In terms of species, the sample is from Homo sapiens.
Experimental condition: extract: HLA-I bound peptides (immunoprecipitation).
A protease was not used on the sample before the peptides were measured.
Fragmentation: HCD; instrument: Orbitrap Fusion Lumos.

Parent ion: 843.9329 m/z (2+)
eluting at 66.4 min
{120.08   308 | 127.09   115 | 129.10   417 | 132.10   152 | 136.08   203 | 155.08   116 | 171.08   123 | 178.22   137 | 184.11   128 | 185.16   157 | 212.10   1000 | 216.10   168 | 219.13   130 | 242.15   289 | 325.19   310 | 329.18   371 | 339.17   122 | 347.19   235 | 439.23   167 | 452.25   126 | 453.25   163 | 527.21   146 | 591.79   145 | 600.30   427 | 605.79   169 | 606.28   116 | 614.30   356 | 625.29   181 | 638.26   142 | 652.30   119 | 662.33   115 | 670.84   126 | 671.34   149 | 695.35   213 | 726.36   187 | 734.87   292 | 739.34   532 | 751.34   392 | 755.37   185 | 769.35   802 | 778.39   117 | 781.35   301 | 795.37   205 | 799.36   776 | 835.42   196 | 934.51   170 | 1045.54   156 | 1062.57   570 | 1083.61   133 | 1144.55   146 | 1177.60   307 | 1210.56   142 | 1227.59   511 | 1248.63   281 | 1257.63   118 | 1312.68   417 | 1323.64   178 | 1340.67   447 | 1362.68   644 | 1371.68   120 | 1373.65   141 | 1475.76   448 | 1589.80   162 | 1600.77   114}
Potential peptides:
1. PNLNADQRNGFIQSL 99%
Modified residues: none; Cleavages seen: 11 of 14; Source protein: Immunoglobulin G-binding protein A (spa, P38507); Neutral mass: 1685.851 Da; Residues the ladder does not order: R8-F11
Labelled peaks: 212.10 is b2, 1362.68 is y12, 1062.57 is y9, 1227.59 is b11, 1475.76 is y13, 1340.67 is b12, 1312.68 is a12, 329.18 is y3-H2O, 614.30 is b11^2, 325.19 is b3, 120.08 is imm F, 1177.60 is y10, 734.87 is b13^2, 242.15 is internal IQ, 1248.63 is y11, 347.19 is y3, 835.42 is precursor-NH3^2, 726.36 is b13-NH3^2, 625.29 is b6, 1323.64 is b12-NH3, 934.51 is y8, 605.79 is b11-NH3^2, 216.10 is internal QS, 439.23 is b4, 1589.80 is y14, 1045.54 is y9-NH3, 132.10 is y1, 671.34 is b12^2 iso1, 1210.56 is b11-NH3, 219.13 is y2, 184.11 is a2, 670.84 is b12^2, 778.39 is b14^2, 662.33 is b12-NH3^2